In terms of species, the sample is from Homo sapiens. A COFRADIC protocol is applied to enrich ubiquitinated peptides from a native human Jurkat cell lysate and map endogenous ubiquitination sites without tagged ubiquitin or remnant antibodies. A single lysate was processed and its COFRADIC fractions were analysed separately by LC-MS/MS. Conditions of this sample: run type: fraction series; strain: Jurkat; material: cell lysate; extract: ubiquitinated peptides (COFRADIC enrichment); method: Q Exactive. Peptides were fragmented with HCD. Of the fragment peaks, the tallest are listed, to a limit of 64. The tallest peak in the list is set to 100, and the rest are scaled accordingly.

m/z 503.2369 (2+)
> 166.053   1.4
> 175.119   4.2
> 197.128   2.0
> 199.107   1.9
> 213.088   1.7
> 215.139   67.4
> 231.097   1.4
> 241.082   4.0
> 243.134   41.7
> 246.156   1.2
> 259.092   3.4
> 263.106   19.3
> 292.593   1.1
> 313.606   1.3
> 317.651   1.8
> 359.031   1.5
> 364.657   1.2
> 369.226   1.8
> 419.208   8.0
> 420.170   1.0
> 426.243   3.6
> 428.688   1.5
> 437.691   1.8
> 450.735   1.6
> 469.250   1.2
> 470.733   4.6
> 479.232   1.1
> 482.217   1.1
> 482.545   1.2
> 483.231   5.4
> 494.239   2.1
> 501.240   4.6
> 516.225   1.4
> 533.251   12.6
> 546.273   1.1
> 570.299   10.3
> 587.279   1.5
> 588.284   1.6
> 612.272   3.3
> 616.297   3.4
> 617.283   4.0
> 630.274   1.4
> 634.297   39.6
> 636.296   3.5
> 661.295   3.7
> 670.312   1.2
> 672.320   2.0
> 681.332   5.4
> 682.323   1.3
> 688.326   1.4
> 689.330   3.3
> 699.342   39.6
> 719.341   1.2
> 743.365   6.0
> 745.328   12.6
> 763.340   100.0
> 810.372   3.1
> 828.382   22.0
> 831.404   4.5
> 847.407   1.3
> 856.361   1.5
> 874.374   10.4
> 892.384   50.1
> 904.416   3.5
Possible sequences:
1) IEETNRPM(+15.99)	99%
Mods: oxidation on M8 | Chemical formula: C40H68N12O16S | Theoretical neutral mass: 1004.4597 Da | Precursor error: -0.4 ppm | Backbone bonds with an ion: 7 of 7 | Source protein: TRAF2 and NCK-interacting protein kinase (TNIK, Q9UKE5) | Position in protein: 816-823 | Organism: Homo sapiens | Observed mass: 1004.459 Da
What each peak is: 166.053 -> y1+ | 199.107 -> y2-CH4SO+ | 213.088 -> int. ET-H2O | 215.139 -> a2+ | 231.097 -> int. ET | 241.082 -> int. EE-H2O | 243.134 -> b2+ | 259.092 -> int. EE | 263.106 -> y2+ | 317.651 -> y5++ | 419.208 -> y3+ | 437.691 -> y7-H2O++ | 469.250 -> y4-CH4SO+ | 501.240 -> int. ETNR | 516.225 -> y4-NH3+ | 533.251 -> y4+ | 570.299 -> y5-CH4SO+ | 634.297 -> y5+ | 699.342 -> y6-CH4SO+ | 743.365 -> b6+ | 745.328 -> y6-H2O+ | 763.340 -> y6+ | 828.382 -> y7-CH4SO+ | 874.374 -> y7-H2O+ | 892.384 -> y7+